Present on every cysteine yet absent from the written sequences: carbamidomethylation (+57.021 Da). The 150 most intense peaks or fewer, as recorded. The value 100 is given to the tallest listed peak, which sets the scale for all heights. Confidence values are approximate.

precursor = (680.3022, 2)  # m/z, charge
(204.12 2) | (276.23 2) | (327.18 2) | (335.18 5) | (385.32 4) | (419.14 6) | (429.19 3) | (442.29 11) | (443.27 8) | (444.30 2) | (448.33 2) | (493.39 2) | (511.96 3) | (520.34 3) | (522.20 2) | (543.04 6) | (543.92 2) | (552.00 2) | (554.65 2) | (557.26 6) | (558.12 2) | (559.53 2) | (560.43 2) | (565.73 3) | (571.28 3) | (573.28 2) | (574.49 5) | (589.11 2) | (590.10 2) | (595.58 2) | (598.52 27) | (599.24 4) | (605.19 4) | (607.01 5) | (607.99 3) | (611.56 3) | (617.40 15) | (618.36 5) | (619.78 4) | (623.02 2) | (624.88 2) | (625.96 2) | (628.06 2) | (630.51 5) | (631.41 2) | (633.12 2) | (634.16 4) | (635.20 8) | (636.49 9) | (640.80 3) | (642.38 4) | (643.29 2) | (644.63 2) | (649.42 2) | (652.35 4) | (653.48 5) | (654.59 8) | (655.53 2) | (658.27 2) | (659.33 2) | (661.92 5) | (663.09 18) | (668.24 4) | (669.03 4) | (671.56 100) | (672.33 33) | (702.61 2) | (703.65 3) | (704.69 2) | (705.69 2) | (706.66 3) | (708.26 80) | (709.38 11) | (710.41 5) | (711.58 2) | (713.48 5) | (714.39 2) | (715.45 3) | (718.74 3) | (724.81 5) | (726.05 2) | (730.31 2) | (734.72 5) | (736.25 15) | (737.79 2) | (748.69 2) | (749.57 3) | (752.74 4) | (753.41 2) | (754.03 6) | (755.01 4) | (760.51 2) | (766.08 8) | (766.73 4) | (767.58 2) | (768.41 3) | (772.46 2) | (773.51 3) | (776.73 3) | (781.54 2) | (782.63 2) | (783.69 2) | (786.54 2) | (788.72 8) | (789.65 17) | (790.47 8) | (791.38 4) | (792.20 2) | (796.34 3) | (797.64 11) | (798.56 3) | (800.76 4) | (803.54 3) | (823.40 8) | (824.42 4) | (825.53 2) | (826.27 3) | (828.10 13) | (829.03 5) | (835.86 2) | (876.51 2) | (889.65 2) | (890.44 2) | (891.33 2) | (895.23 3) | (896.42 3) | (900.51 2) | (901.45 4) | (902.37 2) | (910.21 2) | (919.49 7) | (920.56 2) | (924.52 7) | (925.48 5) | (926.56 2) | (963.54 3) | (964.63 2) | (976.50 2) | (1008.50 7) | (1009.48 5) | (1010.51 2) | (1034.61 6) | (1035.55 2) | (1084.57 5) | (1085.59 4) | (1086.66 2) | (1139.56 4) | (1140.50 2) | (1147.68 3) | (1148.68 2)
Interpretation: QFCTDPYLMGK (almost certain)
PTMs: only the fixed ones
Molecular formula: C60H90N14O18S2
Theoretical neutral mass: 1358.5999 Da
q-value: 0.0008
Protein match: Uncharacterized protein (CHLRE_16g681126v5, A8JAA9)
Organism: Chlamydomonas reinhardtii
Precursor neutral mass: 1358.590 Da
Order taken from the database: Q1-F2, P6-Y7, M9-K11
Peak identities: 335.18 y3, 419.14 b3-NH3, 448.33 y4, 635.20 b5-NH3, 652.35 b5, 671.56 p-H2O++, 708.26 y6, 709.38 y6 isotope, 823.40 y7, 824.42 y7 isotope, 924.52 y8, 925.48 y8 isotope, 1008.50 b8-NH3, 1009.48 b8-NH3 isotope, 1084.57 y9, 1085.59 y9 isotope

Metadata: The sample analysed here came from Chlamydomonas reinhardtii. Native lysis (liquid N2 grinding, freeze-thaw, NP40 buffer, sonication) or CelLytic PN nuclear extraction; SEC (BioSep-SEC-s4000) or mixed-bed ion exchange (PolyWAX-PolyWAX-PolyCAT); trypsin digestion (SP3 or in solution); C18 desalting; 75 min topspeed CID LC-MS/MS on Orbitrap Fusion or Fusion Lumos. Sample details: run type: fraction series; strain: UTEX 2337 (cell wall-less); material: whole cells; extract: nuclear extract (CelLytic PN kit); method: size exclusion fractionation (BioSep-SEC-s4000), Orbitrap Fusion; fraction: 34. The protease here was trypsin. Fragment masses are of low resolution, good to about 0.5 m/z.